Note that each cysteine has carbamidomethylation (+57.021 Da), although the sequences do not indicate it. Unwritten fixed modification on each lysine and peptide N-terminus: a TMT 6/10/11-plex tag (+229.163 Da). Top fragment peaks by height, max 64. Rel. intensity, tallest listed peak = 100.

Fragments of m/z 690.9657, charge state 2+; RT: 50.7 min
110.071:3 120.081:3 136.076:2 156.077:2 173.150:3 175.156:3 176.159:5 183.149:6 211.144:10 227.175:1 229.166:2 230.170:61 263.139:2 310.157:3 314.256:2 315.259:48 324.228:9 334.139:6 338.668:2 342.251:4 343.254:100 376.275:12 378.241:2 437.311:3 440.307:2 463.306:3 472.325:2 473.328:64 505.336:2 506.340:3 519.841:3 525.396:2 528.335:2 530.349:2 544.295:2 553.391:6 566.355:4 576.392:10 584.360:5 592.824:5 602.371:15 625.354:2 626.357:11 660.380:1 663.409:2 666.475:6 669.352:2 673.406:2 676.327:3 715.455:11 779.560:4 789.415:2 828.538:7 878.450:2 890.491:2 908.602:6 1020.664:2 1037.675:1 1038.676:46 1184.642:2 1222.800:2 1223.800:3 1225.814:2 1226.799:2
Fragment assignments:
- y1, 376.275
- y2, 473.328
- y3, 602.371
- y4, 715.455
- y5, 828.538
- y7, 1038.676
- y7 2+, 519.841
- b1, 343.254
- b2, 440.307
- b3, 553.391
- b4, 666.475
- b5, 779.560
- b6, 908.602
- y3-H2O, 584.360
- y7-H2O, 1020.664
- a1, 315.259
- a3, 525.396
- internal-PI-CO, 183.149
- internal-PI, 211.144
- internal-II, 227.175
- internal-PII, 324.228
- internal-PIII, 437.311
- internal-PIIIE, 566.355
- internal-PIIIEP, 663.409
- whole tag, 230.170
Best hit: IPIIIEPK, 0.99
Modifications: only the fixed ones; Formula: C61[13C]8H119N11[15N]2O15; Calculated mass: 1379.9158 Da; Precursor error: +0.8 ppm; Explained intensity: 79%; Cleavages seen: 7 of 7; Organism: Oceanidesulfovibrio marinus; Neutral mass: 1379.917 Da

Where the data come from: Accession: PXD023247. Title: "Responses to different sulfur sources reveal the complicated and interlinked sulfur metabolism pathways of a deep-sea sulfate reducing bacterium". Sample species: Oceanidesulfovibrio marinus. Conditions of this sample: run type: fraction series; strain: CS1; material: cells. Enzymatic digestion was performed using trypsin. Instrument: Q Exactive Plus, HCD.